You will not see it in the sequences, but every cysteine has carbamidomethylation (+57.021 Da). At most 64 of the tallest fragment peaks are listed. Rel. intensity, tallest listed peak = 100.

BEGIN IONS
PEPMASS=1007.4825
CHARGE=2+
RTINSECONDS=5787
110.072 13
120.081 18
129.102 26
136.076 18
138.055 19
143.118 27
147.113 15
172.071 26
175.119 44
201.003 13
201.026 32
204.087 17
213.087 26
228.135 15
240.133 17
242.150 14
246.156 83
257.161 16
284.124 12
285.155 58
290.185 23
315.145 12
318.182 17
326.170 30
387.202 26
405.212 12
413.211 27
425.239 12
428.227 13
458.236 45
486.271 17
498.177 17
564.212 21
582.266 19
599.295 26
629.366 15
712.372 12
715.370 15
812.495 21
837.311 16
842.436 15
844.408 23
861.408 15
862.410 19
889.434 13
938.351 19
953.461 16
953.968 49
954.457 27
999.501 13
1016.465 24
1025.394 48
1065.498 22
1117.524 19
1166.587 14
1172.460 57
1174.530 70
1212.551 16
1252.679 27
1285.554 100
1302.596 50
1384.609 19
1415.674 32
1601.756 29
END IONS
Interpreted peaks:
mz,ion
1285.554,y13-NH3+
246.156,y2+
1174.530,y12+
285.155,b3+
1302.596,y13+
458.236,y4+
175.119,y1+
1415.674,y14+
326.170,int(LPD)
1601.756,y15+
413.211,b4+
172.071,b2+
599.295,b5+
213.087,int(PD)
1016.465,y10+
844.408,y8+
582.266,b5-NH3+
1117.524,y11+
257.161,a3+
715.370,y7+
242.150,int(IQ)
428.227,int(IQW)
712.372,b6+
284.124,int(PDA)
315.145,int(QW)
Interpretation: NGIQWIQGTGDESGLPDAR
Confidence: almost certain, 99%
Molecular formula: C85H132N26O31; Calculated mass: 2012.9552 Da; Precursor mass error: -2.3 ppm; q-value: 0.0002; Residues the ladder does not order: N1-G2, G10-D11, S13-L15, P16-D17

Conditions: The sample analysed here came from Tenebrio molitor. Proteolytic enzyme: trypsin. The peptide ions were fragmented by HCD; the mass spectrometer was Q Exactive HF.